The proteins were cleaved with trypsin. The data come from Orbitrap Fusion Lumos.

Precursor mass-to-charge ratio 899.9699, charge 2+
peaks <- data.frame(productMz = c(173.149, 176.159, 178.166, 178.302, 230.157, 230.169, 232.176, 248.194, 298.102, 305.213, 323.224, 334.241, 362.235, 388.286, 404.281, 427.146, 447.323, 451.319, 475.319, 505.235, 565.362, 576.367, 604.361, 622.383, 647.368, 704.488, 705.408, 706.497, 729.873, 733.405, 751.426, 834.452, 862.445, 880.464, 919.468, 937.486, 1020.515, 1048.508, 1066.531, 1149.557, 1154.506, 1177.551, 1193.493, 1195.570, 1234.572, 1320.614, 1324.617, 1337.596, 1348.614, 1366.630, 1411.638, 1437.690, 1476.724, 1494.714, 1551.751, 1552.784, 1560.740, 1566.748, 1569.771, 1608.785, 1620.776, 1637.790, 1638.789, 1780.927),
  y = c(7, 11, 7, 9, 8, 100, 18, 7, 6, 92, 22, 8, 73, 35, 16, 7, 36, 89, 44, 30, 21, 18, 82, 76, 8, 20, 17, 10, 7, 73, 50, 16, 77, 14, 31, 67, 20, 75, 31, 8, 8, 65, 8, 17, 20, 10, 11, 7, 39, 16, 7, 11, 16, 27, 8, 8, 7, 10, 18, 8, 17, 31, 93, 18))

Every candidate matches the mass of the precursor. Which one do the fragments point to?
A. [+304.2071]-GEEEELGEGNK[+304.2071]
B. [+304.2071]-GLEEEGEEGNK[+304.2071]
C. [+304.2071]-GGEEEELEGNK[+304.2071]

(B)

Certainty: 0.99
Annotated peaks:
451.319  y_1 +K[+304.2071]
565.362  y_2 +N
622.383  y_3 +G
751.426  y_4 +E
880.464  y_5 +E
937.486  y_6 +G
1066.531  y_7 +E
1195.570  y_8 +E
1324.617  y_9 +E
1437.690  y_10 +L
362.235  b_1 +[+304.2071]-G
475.319  b_2 +L
604.361  b_3 +E
733.405  b_4 +E
862.445  b_5 +E
919.468  b_6 +G
1048.508  b_7 +E
1177.551  b_8 +E
1234.572  b_9 +G
1348.614  b_10 +N
334.241  a_1
447.323  a_2
576.367  a_3
705.408  a_4
834.452  a_5
1020.515  a_7
1149.557  a_8
1320.614  a_10
305.213  cleaved tag